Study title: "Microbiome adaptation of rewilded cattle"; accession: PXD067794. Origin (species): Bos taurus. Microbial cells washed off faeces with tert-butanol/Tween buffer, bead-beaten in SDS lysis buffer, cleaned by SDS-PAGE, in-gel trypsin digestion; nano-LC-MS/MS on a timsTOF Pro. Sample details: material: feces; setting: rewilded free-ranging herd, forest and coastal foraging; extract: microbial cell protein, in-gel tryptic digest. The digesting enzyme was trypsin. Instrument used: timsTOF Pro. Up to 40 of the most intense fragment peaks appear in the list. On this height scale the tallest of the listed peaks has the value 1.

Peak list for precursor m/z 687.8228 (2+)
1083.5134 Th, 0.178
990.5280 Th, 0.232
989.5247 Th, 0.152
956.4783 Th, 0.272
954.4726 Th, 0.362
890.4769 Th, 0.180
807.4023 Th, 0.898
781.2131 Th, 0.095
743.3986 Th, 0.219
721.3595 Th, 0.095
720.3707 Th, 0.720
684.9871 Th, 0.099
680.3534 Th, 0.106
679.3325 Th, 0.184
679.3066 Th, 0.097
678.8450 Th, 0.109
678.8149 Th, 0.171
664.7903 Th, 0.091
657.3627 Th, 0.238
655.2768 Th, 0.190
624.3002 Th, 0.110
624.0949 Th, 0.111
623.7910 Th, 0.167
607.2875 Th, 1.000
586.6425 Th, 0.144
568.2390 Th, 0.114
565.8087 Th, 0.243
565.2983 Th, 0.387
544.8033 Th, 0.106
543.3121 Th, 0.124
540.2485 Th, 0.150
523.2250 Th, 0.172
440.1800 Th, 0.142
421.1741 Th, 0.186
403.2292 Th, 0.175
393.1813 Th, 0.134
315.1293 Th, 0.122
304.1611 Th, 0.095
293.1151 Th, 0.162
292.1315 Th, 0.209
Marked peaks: b3 = 292.1315; int(YE) = 293.1151; y2 = 304.1611; y3 = 403.2292; b4 = 421.1741; int(YEF) = 440.1800; a5 = 540.2485; b5 = 568.2390; y5 = 607.2875; y10(2+) = 623.7910; b6 = 655.2768; prec-H2O(2+) = 678.8149; prec-NH3(2+) = 679.3066; y6 = 720.3707; y7 = 807.4023; y8-CH4SO = 890.4769; y8 = 954.4726; y9 = 1083.5134
Proposed sequence: AGYEFSLGM(+15.99)VER
Probability: 0.99
Other possibilities: none close
Theoretical neutral mass: 1373.6286 Da; Mass error: +1.8 ppm; Source protein: L-fucose mutarotase (FUOM, A0ABI0P3S4); Residues: 105-116; Residues the ladder does not order: A1-G2, G8-M9, E11-R12